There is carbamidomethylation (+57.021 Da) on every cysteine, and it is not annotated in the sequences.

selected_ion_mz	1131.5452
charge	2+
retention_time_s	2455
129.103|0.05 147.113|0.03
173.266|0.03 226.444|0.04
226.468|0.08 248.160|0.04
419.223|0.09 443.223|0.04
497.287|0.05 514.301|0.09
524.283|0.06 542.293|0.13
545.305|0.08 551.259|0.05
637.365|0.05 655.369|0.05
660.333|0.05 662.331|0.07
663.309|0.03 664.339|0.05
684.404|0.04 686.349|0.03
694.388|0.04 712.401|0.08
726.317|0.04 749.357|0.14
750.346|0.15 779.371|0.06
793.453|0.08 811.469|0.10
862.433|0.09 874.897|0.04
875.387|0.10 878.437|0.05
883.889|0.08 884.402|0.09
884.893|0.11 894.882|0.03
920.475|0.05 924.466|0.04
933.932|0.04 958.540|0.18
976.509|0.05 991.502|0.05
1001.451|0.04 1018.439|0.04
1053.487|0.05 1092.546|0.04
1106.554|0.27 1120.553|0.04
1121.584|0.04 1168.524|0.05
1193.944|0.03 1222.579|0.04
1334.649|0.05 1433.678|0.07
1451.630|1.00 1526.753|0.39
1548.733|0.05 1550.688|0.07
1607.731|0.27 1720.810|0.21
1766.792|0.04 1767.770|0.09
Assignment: LGGSAGVLGVPADDETYDGDVVR (probable)
Mods: none; Chemical formula: C96H152N26O37; Monoisotopic mass: 2261.0812 Da; Precursor error: -2.4 ppm; Share of listed intensity explained: 44%; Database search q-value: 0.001; Order not fixed by the main ion series: L1-G6, P11-D13, E15-Y17, G19-R23
Fragment assignments:
b6: 443.223
a7: 514.301
b7-H2O: 524.283
b7: 542.293
y5: 545.305
b8-H2O: 637.365
b8: 655.369
y6: 660.333
a9: 684.404
b9-H2O: 694.388
b9: 712.401
y13²⁺: 726.317
b10-H2O: 793.453
b10: 811.469
y9: 1053.487
y10: 1168.524
y13: 1451.630
y14: 1550.688
y15: 1607.731
y16: 1720.810

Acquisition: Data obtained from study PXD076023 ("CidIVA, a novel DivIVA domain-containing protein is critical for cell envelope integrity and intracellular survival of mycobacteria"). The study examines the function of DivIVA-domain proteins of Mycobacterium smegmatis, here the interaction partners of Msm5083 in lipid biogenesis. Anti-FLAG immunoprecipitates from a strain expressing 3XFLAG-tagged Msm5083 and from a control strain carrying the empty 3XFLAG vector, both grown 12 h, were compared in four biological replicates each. Sample details: organism: Mycobacterium smegmatis; material: cell lysate immunoprecipitate; treatment: anti-FLAG pull-down; time: 12 h growth. The proteins were cleaved with trypsin. MS/MS on orbitrap, fragmentation by HCD.